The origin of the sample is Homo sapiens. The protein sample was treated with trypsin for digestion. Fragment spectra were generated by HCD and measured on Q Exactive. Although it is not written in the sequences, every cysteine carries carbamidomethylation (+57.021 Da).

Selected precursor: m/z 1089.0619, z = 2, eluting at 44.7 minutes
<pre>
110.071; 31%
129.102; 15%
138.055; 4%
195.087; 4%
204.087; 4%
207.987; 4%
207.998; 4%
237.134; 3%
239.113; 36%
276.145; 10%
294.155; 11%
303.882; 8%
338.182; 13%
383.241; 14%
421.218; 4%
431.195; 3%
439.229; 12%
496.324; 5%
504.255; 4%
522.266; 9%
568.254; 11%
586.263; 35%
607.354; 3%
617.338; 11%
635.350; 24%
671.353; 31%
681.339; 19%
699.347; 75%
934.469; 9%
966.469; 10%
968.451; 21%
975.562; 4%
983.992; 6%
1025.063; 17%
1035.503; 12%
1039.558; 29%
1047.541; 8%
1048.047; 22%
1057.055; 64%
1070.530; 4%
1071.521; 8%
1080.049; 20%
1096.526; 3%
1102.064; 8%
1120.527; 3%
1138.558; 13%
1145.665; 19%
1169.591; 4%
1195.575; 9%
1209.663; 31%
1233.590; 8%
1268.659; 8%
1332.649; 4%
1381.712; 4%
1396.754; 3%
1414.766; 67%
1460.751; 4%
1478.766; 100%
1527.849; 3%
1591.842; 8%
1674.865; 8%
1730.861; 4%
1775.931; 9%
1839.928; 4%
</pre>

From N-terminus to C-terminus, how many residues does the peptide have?
20 residues.

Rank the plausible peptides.
HTVTM(+15.99)IPGDGIGPELM(+15.99)LHVK
Certainty: 99%
Alternatives: none found

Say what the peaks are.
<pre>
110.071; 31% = immonium H
129.102; 15% = y1-H2O+
138.055; 4% = unknown
195.087; 4% = unknown
204.087; 4% = unknown
207.987; 4% = unknown
207.998; 4% = unknown
237.134; 3% = internal HV
239.113; 36% = b2+
276.145; 10% = unknown
294.155; 11% = unknown
303.882; 8% = unknown
338.182; 13% = b3+
383.241; 14% = y3+
421.218; 4% = b4-H2O+
431.195; 3% = unknown
439.229; 12% = b4+
496.324; 5% = y4+
504.255; 4% = unknown
522.266; 9% = b5-CH4SO+
568.254; 11% = b5-H2O+
586.263; 35% = b5+
607.354; 3% = unknown
617.338; 11% = unknown
635.350; 24% = b6-CH4SO+
671.353; 31% = a6+
681.339; 19% = b6-H2O+
699.347; 75% = b6+
934.469; 9% = unknown
966.469; 10% = b18++
968.451; 21% = b9+
975.562; 4% = y9-CH4SO+
983.992; 6% = unknown
1025.063; 17% = unknown
1035.503; 12% = unknown
1039.558; 29% = y9+
1047.541; 8% = unknown
1048.047; 22% = unknown
1057.055; 64% = precursor-CH4SO++
1070.530; 4% = unknown
1071.521; 8% = unknown
1080.049; 20% = precursor-H2O++
1096.526; 3% = unknown
1102.064; 8% = unknown
1120.527; 3% = unknown
1138.558; 13% = b11+
1145.665; 19% = y11-CH4SO+
1169.591; 4% = unknown
1195.575; 9% = b12+
1209.663; 31% = y11+
1233.590; 8% = unknown
1268.659; 8% = unknown
1332.649; 4% = unknown
1381.712; 4% = y13+
1396.754; 3% = unknown
1414.766; 67% = y14-CH4SO+
1460.751; 4% = y14-H2O+
1478.766; 100% = y14+
1527.849; 3% = y15-CH4SO+
1591.842; 8% = y15+
1674.865; 8% = unknown
1730.861; 4% = unknown
1775.931; 9% = y17-CH4SO+
1839.928; 4% = y17+
</pre>

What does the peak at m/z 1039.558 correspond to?
For m/z 1039.558, the assignment is y9+: the last 9 residues (GPELMLHVK), charge 1+.

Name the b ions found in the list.
b2, b3, b4, b5, b6, b9, b11, b12 and b18.

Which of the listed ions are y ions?
y3, y4, y9, y11, y13, y14, y15 and y17.

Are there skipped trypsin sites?
No, none.